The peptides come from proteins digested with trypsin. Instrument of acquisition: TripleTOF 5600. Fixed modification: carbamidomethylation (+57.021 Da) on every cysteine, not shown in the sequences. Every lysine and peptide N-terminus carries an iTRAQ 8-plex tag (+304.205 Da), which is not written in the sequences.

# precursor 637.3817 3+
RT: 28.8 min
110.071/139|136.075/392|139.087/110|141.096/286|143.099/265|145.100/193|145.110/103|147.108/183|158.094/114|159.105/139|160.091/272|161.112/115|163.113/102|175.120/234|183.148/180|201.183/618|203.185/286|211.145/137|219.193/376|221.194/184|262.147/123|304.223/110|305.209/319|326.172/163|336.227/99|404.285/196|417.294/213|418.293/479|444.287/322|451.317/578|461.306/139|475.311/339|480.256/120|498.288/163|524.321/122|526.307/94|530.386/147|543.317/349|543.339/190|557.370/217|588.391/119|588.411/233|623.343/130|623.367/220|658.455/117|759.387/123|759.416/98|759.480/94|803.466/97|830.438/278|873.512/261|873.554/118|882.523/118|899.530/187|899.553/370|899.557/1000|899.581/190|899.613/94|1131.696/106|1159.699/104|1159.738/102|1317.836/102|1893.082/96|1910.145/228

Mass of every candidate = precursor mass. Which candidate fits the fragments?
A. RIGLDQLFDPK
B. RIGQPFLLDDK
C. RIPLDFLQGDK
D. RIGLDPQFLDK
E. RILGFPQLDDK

RIPLDFLQGDK (C).

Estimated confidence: 99%
Peak annotations: whole tag 305.209; b3(2+) 336.227; y1 451.317; b1 461.306; b2-NH3 557.370; y3 623.367; b5-NH3 882.523; b5 899.557; b7 1159.699